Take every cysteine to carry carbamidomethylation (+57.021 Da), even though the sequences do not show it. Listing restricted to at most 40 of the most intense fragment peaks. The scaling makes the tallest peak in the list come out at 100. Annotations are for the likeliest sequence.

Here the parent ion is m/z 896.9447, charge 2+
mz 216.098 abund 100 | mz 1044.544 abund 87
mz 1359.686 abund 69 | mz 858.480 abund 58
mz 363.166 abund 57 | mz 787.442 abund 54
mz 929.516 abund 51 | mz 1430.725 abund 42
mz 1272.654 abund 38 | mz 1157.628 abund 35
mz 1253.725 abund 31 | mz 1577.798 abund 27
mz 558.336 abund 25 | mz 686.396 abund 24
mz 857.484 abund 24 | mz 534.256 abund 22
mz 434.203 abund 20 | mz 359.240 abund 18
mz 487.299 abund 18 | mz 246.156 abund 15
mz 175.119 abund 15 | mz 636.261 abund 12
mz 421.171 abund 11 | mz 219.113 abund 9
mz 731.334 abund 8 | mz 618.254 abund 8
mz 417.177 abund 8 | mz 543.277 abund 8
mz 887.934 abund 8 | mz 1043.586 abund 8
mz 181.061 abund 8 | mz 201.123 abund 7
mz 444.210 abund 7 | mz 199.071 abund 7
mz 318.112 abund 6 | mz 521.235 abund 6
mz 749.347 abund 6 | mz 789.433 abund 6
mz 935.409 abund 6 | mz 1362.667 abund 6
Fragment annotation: 175.12: y1 +R, 246.16: y2 +A, 359.24: y3 +L, 487.30: y4 +Q, 558.34: y5 +A, 686.40: y6 +Q, 787.44: y7 +T, 858.48: y8 +A, 929.52: y9 +A, 1044.54: y10 +D, 1157.63: y11 +L, 1272.65: y12 +D, 1359.69: y13 +S, 1430.73: y14 +A, 1577.80: y15 +F, 216.10: b2 +SQ, 363.17: b3 +F, 434.20: b4 +A, 521.24: b5 +S, 636.26: b6 +D, 749.35: b7 +L, 935.41: b9 +DA, 199.07: b2-NH3, 417.18: b4-NH3, 618.25: b6-H2O, 731.33: b7-H2O, 887.93: precursor-H2O²⁺, 219.11: int. FA, 421.17: int. FASD
Suggested sequence: SQFASDLDAATQAQLAR
Confidence: 99%
Elemental formula: C75H121N23O28
Precursor mass error: -0.2 ppm
Matched intensity: 87%
Bonds covered: 15 of 16
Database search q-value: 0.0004
From protein: ATP synthase subunit alpha (atpA, P27179)
Precursor neutral mass: 1791.875 Da

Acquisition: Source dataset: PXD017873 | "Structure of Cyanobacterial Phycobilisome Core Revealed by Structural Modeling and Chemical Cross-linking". The sample was taken from Synechocystis sp. PCC 6803 substr. GT-S. The enzyme used for digestion was trypsin. Data acquired on Q Exactive HF.